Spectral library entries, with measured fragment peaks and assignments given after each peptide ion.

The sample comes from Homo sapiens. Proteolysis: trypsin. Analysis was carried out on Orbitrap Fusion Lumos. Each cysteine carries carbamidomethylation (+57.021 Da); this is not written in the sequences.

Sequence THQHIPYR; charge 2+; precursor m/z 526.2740
110.072|33 <imm(H)>, 118.588|13, 129.102|57, 130.916|11, 136.075|15 <imm(Y)>,
141.261|14, 167.091|14, 175.118|29 <y1>, 201.367|14, 210.968|17,
239.114|93 <b2>, 249.097|26, 261.783|14, 267.109|52, 367.172|23 <b3>,
377.205|34, 398.150|66, 435.234|49 <y3>, 446.921|18, 504.226|29 <b4>,
517.771|22, 617.310|18 <b5>, 685.378|82 <y5>, 813.434|100 <y6>, 946.234|19
Chance of being right: 99%

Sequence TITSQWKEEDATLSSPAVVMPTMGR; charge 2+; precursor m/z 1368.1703
178.216|9, 187.142|11 <a2>, 215.137|10 <b2>, 232.139|11 <y2>, 315.180|9 <WK internal>,
316.185|11 <b3>, 317.143|12 <TSQ internal>, 513.264|15 <b5-H2O>, 531.274|12 <b5>, 561.279|100 <y5>,
692.319|68 <y6>, 699.342|11 <b6-H2O>, 717.354|25 <b6>, 791.388|49 <y7>, 890.454|16 <y8>,
956.468|9, 961.475|9, 974.489|30 <b8>, 1009.994|10 <y19^2>, 1058.546|90 <y10>,
1103.032|10 <y20^2>, 1103.535|34 <b9>, 1145.578|49 <y11>, 1210.582|8 <y22^2>, 1218.564|36 <b10>,
1232.611|75 <y12>, 1261.098|10 <y23^2>, 1289.599|13 <b11>, 1345.693|42 <y13>, 1359.167|17 <parent-H2O^2>,
1359.665|41 <parent-NH3^2>, 1446.742|41 <y14>, 1485.725|8 <b13-H2O>, 1503.731|10 <b13>, 1517.781|56 <y15>,
1590.758|9 <b14>, 1632.808|31 <y16>, 1677.798|9 <b15>, 1761.849|30 <y17>, 1890.896|45 <y18>
Chance of being right: 99%

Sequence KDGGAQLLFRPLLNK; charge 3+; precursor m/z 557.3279
147.112|32 <y1>, 157.097|15, 159.091|33, 178.192|15, 199.180|21,
209.092|14, 217.133|28, 225.123|25, 226.118|26 <b2-H2O>, 228.134|21,
242.150|100, 244.129|18 <b2>, 245.129|27, 258.108|44, 261.156|32 <y2>,
316.129|19, 371.193|93, 373.187|58, 427.163|18, 442.274|22,
444.189|52, 513.283|20, 551.656|30 <parent-NH3^3>, 626.362|88, 627.365|93,
648.870|18 <b12^2>, 649.372|18 <b12^2 iso1>, 659.346|15, 691.418|19, 713.930|23 <y13^2>,
722.381|14, 740.462|28, 762.430|22 <b14^2>, 762.937|23 <y14-NH3^2>, 771.445|40 <y14^2>,
868.507|28, 886.482|20, 887.533|33 <y7>, 1000.631|32 <y8>, 1113.706|20 <y9>
Chance of being right: 99%